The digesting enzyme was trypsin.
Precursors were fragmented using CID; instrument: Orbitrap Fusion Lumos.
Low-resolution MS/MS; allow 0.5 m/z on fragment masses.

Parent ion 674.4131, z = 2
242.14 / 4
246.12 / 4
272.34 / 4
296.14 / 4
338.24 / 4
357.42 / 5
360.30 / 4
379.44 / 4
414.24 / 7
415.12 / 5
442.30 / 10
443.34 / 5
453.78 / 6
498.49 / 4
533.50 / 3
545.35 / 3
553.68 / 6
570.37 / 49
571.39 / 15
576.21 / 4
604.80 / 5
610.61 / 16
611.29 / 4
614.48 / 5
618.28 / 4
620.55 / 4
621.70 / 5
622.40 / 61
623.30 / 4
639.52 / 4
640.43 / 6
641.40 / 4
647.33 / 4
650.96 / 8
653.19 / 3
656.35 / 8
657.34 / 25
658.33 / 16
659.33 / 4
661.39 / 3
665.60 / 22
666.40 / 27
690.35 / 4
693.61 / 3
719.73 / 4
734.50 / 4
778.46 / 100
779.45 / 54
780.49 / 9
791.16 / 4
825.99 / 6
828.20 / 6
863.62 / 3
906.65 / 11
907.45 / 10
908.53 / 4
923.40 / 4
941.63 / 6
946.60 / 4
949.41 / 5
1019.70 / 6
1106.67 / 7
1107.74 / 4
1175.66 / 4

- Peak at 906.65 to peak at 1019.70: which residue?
  The distance between the peaks is 113.05, which fits the residue mass of leucine or isoleucine (L/I), 113.08.

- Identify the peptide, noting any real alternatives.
  KLSLKPFPVYR (high, 99%)

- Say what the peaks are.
  y6 (778.46), y6 M+1 (779.45), b5 (570.37), precursor-18^2 (665.60), y10^2 (610.61), b5 M+1 (571.39), y7 (906.65), b4 (442.30), a4 (414.24), y9 (1106.67), y7^2 (453.78), y8 (1019.70), y9 M+1 (1107.74), y2 (338.24), a6 (639.52), b2 (242.14)

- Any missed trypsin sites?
  missed=1; after K1.

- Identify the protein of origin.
  Sugar-binding protein (L860_09065, A0A9X5R356), residues 1764 to 1774 (not unique: other genes encoding it, 1).

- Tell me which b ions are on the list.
  b2, b4 and b5.